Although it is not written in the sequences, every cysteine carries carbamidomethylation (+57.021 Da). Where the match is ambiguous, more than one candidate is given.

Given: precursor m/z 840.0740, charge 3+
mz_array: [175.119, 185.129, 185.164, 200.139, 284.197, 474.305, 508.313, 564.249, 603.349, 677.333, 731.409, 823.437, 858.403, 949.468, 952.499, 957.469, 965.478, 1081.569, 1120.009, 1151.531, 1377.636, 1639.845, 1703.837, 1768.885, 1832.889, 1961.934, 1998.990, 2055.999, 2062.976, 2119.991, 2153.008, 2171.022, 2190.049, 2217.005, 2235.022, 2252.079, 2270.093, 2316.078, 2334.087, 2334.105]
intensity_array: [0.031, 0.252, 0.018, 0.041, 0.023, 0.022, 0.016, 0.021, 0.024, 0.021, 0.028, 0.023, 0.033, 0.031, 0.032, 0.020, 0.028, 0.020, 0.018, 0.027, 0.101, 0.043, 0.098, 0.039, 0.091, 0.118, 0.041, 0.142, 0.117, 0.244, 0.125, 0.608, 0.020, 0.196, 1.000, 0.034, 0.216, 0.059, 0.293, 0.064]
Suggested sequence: ALVN[Deamidated]GTEEGRIPEGESM[Oxidation]QELSVR [40%]
Measured neutral mass: 2517.200 Da
Marked peaks:
* 175.12 = y1
* 474.31 = y4
* 603.35 = y5
* 731.41 = y6
* 965.48 = y8
* 1151.53 = y10
* 1377.64 = y12
* 1703.84 = y15
* 1832.89 = y16
* 1961.93 = y17
* 2062.98 = y18
* 2119.99 = y19
* 2235.02 = y20
* 2334.09 = y21
* 185.13 = b2
* 284.20 = b3
* 1639.85 = y15-CH4SO
* 1768.89 = y16-CH4SO
* 1998.99 = y18-CH4SO
* 2056.00 = y19-CH4SO
* 2171.02 = y20-CH4SO
* 2217.01 = y20-H2O
* 2270.09 = y21-CH4SO
* 2316.08 = y21-H2O

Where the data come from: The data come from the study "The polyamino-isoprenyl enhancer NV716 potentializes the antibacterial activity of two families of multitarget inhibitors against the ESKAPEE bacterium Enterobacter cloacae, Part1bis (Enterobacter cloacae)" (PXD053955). Organism(s): Enterobacter cloacae. The sample: strain: ATCC 23355; material: cell lysate; extract: streptavidin enrichment of click-labelled proteins. The sample was digested using trypsin. What were the spectra measured on? Q Exactive Plus. Multiply charged fragments may be listed at their singly charged m/z, since the data were charge-deconvoluted.